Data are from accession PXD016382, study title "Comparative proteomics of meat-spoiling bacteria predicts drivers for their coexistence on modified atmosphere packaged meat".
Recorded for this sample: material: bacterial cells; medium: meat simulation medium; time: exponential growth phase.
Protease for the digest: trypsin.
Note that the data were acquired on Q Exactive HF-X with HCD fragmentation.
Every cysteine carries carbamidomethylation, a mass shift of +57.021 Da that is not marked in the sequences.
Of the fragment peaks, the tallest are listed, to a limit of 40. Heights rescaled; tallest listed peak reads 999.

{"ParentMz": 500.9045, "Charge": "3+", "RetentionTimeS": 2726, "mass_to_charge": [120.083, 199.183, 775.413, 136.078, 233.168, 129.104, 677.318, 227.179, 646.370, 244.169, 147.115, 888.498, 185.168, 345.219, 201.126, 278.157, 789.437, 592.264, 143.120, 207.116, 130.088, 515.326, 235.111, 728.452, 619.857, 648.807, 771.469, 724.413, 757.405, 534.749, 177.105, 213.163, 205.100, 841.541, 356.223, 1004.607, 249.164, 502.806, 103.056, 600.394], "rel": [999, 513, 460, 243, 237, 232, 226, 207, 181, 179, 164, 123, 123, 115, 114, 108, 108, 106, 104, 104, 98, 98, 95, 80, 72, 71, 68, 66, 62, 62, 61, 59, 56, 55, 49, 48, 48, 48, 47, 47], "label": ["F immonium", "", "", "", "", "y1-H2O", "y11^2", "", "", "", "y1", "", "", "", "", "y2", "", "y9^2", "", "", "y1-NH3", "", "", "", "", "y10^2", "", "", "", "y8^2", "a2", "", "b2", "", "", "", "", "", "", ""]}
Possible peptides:
1. FGIDDFNREEMK: secure
Modifications: none; Elemental formula: C65H97N17O22S; Monoisotopic mass: 1499.6715 Da; Error: +13.4 ppm; Cleavages seen: 6 of 11; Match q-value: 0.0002
Probable second peptide in the scan: LLEMGITPK [z=2] - b2 227.179, y2 244.169, y3 345.219, b3 356.223, y5 515.326, y6 646.370, y7 775.413, y8 888.498